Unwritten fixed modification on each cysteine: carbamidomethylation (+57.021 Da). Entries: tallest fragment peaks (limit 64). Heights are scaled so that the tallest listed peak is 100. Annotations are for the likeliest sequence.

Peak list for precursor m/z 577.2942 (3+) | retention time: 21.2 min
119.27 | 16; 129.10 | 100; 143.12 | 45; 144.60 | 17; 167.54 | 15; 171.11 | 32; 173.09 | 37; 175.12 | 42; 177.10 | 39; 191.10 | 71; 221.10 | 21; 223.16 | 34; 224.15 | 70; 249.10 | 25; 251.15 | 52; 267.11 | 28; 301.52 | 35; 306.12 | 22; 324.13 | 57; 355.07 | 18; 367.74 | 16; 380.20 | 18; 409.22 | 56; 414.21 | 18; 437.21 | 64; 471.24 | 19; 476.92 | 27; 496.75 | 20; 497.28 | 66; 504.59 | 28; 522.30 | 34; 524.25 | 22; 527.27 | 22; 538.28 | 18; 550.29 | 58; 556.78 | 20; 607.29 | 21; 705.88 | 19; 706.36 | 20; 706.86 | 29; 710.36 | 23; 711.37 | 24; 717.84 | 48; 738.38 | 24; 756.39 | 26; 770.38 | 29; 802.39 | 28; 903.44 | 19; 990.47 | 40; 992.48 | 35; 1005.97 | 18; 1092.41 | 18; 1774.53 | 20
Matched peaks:
a2	143.12
b2	171.11
y2-H2O	173.09
y2	191.10
internal GEH-H2O	306.12
internal GEH	324.13
b8-H2O²⁺	409.22
b4	437.21
y9²⁺	496.75
a5	522.30
y10-H2O²⁺	538.28
b5	550.29
b13²⁺	706.36
y13-H2O²⁺	706.86
b7	738.38
b14²⁺	770.38
y9	992.48
Peptide: IGEHLSTPPRHEGQTA 90%
Chemical formula: C73H116N24O25 | Monoisotopic mass: 1728.8543 Da | Share of listed intensity explained: 38% | Protein match: Roadblock/LC7 domain-containing protein (OGH68_12045, A0ABY6I7D1) | Position in protein: 123-138 | Measured neutral mass: 1728.861 Da | Order not fixed by the main ion series: I1-G2, E3-H4, S6-T7, P8-G13, T15-A16

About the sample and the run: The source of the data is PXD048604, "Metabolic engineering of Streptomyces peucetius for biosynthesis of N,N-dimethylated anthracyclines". Origin (species): Streptomyces peucetius subsp. caesius. Digested with trypsin. Instrument: Q Exactive HF (fragmentation by HCD).